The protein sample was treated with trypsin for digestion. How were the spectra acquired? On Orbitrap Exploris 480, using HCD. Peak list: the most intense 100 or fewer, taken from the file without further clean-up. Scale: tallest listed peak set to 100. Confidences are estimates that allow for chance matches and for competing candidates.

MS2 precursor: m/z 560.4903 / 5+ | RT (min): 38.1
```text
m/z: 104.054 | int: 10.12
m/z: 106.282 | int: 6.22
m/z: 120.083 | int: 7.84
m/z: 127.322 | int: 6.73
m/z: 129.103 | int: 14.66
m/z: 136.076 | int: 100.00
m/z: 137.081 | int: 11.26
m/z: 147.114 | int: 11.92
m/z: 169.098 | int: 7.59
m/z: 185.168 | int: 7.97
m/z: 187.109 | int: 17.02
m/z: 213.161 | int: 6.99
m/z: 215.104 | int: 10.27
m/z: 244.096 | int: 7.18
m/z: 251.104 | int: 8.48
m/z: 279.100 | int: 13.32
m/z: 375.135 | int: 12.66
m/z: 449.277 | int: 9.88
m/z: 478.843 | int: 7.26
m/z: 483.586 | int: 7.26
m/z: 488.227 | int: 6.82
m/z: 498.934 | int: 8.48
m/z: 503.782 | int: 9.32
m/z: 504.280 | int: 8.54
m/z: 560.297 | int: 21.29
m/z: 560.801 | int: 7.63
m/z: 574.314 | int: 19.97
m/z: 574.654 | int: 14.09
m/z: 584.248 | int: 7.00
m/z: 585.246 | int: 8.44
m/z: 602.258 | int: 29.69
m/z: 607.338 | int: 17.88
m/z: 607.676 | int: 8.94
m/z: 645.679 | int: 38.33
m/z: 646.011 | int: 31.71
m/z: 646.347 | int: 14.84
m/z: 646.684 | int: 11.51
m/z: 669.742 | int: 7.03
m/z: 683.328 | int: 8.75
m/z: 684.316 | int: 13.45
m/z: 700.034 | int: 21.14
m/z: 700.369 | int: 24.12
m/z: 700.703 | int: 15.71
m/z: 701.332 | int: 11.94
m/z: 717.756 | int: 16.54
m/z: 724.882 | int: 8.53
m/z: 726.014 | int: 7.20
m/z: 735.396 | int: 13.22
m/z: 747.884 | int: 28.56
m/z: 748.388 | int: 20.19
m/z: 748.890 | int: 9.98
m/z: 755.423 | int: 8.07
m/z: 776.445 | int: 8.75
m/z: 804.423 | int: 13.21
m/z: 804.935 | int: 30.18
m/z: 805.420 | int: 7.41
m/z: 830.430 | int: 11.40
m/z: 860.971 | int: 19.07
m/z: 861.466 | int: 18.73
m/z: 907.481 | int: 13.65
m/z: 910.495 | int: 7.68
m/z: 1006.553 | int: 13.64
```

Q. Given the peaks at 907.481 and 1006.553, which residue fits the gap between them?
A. The gap amounts to 99.072; the matching residue is valine (V) at residue mass 99.068.

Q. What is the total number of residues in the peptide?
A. It contains 24 residues.

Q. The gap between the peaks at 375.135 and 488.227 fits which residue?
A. Delta = 113.092; match: leucine or isoleucine (L/I) (residue mass 113.084).

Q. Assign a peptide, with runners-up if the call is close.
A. QDMLNVYDVLLHDHVVMMKDAALK (firm, 99%)

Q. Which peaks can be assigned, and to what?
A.
| m/z | ion |
|---|---|
| 104.054 | imm(M) |
| 129.103 | y1-H2O |
| 136.076 | imm(Y) |
| 137.081 | imm(Y) iso1 |
| 147.114 | y1 |
| 187.109 | DV-CO internal |
| 213.161 | VL internal |
| 215.104 | DV internal |
| 244.096 | b2 |
| 251.104 | YD-CO internal |
| 279.100 | YD internal |
| 375.135 | b3 |
| 488.227 | b4 |
| 498.934 | y13^3 |
| 503.782 | y9^2 |
| 504.280 | y9^2 iso1 |
| 574.314 | y15^3 |
| 574.654 | y15^3 iso1 |
| 584.248 | b5-H2O |
| 585.246 | b5-NH3 |
| 602.258 | b5 |
| 607.338 | y16^3 |
| 607.676 | y16^3 iso1 |
| 645.679 | y17^3 |
| 646.011 | y17^3 iso1 |
| 646.347 | y17^3 iso2 |
| 646.684 | y17^3 iso3 |
| 683.328 | b6-H2O |
| 684.316 | b6-NH3 |
| 700.034 | y18^3 |
| 700.369 | y18^3 iso1 |
| 700.703 | y18^3 iso2 |
| 701.332 | b6 |
| 747.884 | y13^2 |
| 748.388 | y13^2 iso1 |
| 748.890 | y13^2 iso2 |
| 776.445 | y7 |
| 804.423 | y14^2 |
| 860.971 | y15^2 |
| 861.466 | y15^2 iso1 |
| 907.481 | y8 |
| 910.495 | y16^2 |
| 1006.553 | y9 |